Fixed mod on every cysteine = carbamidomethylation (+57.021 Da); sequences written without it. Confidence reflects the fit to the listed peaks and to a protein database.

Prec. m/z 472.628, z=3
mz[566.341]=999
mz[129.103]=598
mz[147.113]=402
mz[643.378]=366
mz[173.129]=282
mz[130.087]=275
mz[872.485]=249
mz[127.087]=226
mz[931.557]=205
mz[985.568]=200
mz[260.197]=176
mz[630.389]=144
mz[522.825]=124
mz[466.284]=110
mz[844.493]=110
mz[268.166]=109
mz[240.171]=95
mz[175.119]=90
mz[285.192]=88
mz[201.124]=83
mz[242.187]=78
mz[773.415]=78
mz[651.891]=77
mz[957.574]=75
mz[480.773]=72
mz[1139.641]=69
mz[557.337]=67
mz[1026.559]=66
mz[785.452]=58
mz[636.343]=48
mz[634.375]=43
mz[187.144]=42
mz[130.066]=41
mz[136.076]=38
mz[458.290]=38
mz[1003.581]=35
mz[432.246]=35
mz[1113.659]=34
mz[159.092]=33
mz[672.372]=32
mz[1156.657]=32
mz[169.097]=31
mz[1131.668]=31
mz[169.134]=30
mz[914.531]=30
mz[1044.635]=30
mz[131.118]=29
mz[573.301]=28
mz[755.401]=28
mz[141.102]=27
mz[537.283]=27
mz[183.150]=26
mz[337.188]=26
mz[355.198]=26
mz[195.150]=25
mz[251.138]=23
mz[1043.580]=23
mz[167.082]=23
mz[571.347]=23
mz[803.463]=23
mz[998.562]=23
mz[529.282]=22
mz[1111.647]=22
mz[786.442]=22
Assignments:
- y1 +K, 147.113
- y2 +L, 260.197
- y8, 931.557
- y8^2+, 466.284
- y9 +I, 1044.635
- y9^2+, 522.825
- y10 +S, 1131.668
- y10^2+, 566.341
- y11^2+ +K[Carbamyl], 651.891
- b2 +LK[Carbamyl], 285.192
- y1-H2O, 129.103
- y1-NH3, 130.087
- y2-H2O, 242.187
- y8-NH3, 914.531
- y10-H2O, 1113.659
- y10-H2O^2+, 557.337
- y11-NH3^2+, 643.378
- b2-NH3, 268.166
- b3-NH3, 355.198
- b10-NH3, 1139.641
- internal SI-CO, 173.129
- internal SI, 201.124
Sequence: LK[Carbamyl]SISERLSVLK (0.45) or [Carbamyl]-LKSISERLSVLK (0.40) or something unlisted (0.15)
Too few site-determining ions to place the modification firmly.
Protein match: Lens fiber major intrinsic protein (MIP, P30301); Taxon: Homo sapiens

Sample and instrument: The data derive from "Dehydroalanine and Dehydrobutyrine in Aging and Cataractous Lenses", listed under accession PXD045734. Derived from Homo sapiens. Conditions of this sample: material: lens fiber cells; extract: urea-insoluble fraction; lens region: outer nucleus. The digest was prepared with trypsin. The peptide ions were fragmented by HCD; the mass spectrometer was Q Exactive.